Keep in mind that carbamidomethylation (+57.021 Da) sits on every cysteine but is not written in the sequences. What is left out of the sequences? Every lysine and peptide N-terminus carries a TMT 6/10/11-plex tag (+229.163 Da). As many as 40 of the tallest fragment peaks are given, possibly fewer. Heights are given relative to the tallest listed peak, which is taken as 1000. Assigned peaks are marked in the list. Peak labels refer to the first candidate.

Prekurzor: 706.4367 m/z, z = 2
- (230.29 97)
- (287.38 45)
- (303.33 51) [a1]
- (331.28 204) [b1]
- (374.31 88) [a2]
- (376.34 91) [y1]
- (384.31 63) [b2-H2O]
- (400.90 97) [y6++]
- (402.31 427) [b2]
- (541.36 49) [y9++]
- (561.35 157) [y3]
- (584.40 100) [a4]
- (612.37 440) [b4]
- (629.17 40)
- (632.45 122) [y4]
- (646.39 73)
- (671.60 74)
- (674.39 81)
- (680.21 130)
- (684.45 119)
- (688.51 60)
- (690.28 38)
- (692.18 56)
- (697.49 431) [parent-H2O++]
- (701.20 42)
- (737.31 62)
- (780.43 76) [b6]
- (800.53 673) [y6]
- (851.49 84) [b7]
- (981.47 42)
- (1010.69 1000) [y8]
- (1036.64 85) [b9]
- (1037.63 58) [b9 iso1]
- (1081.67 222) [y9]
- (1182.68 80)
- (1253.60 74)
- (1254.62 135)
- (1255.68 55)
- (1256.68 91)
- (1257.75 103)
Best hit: TAPLPAAGQK
Estimated confidence: 0.99
Molecular formula: C58[13C]8H112N14[15N]2O17
Theoretical neutral mass: 1410.8600 Da
Precursor mass error: -0.8 ppm
Backbone bonds with an ion: 6 of 9
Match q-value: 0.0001
Protein match: Iduronate 2-sulfatase (Ids, Q08890)
Location: 369-378
Observed mass: 1410.859 Da
Order not fixed by the main ion series: P3-L4, P5-A6, G8-Q9

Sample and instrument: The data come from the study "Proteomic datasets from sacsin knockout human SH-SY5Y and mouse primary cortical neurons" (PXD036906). Biological source: Mus musculus. The peptides result from digestion with trypsin. The fragmentation method was CID. MS2 resolution: low (0.5 m/z tolerance).